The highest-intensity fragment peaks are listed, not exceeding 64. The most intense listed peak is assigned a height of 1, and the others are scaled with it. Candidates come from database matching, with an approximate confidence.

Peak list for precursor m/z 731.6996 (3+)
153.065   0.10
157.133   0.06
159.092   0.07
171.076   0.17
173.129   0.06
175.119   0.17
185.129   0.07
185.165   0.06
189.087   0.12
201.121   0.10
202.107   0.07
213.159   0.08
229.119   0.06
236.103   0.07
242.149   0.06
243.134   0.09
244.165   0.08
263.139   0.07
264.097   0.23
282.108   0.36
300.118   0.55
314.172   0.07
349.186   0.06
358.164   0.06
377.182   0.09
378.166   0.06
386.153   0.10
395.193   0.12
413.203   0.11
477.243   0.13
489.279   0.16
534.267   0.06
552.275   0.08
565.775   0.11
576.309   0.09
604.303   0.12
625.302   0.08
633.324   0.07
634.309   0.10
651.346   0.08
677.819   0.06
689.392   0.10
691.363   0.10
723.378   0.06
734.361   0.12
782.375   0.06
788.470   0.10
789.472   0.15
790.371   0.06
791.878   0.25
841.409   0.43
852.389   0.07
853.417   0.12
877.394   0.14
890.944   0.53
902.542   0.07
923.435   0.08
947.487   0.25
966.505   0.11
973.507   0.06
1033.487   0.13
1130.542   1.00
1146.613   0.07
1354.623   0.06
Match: [Acetyl]-EQIVVDLSHPGVSADDQVSR (80%)
Labelled peaks: 175.119 [y1], 489.279 [y4], 604.303 [y5], 790.371 [y7], 877.394 [y8], 1033.487 [y10], 1130.542 [y11], 565.775 [y11 2+], 634.309 [y12 2+], 1354.623 [y13], 677.819 [y13 2+], 734.361 [y14 2+], 791.878 [y15 2+], 841.409 [y16 2+], 890.944 [y17 2+], 947.487 [y18 2+], 300.118 [b2], 413.203 [b3], 625.302 [y12-H2O 2+], 282.108 [b2-H2O], 395.193 [b3-H2O], 173.129 [internal LS-CO], 185.165 [internal IV-CO], 201.121 [internal LS], 213.159 [internal IV], 229.119 [internal DL], 242.149 [internal QI], 314.172 [internal VVD]

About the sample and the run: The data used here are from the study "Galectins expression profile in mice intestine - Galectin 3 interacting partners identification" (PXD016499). Sample origin: Mus musculus. Sample conditions: strain: C57BL/6; material: jejunum enterocytes. Digestion was done with trypsin. Fragmentation by HCD.